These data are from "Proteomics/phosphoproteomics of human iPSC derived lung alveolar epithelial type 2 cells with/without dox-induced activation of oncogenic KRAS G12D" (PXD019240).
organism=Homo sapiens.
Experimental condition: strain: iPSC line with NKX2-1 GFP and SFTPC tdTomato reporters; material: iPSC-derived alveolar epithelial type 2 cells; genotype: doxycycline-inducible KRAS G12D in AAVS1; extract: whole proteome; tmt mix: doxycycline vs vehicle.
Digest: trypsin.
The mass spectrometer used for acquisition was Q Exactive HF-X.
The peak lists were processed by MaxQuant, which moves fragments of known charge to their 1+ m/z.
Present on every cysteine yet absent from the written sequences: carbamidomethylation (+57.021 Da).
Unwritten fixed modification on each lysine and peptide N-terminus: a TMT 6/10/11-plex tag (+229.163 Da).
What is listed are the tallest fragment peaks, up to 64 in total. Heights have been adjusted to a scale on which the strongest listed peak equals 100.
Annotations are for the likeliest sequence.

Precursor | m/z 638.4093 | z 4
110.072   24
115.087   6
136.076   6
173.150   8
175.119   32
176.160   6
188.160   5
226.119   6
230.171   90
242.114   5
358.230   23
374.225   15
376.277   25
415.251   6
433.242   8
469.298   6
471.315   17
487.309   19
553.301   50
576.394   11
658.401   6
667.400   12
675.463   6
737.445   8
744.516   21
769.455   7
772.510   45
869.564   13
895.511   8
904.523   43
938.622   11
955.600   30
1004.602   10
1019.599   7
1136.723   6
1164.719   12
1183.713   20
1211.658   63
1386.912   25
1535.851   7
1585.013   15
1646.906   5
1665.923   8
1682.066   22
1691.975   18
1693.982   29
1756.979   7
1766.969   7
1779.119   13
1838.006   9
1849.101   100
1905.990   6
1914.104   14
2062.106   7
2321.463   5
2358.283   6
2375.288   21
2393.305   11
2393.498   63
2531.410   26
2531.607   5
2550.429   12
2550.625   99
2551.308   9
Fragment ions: 376.28 is y1 +K; 576.39 is y3 +SI; 675.46 is y4 +V; 1386.91 is y9; 1585.01 is y11 +PT; 1682.07 is y12 +P; 1779.12 is y13 +P; 415.25 is b2 +GQ; 772.51 is b3 +K; 869.56 is b4 +P; 1164.72 is b7 +PPT; 744.52 is a3; 1136.72 is a7; 2550.63 is prec; 230.17 is intact tag
First choice: GQKPPPTPSGKLVSIK (prob. 98%)
Modifications: only the fixed ones
Elemental formula: C106[13C]16H208N24[15N]4O29
Theoretical neutral mass: 2549.6080 Da
Matched intensity: 33%
Taxon: Homo sapiens
Stretches of unproven order: G1-Q2, P6-T7, P8-L12, S14-I15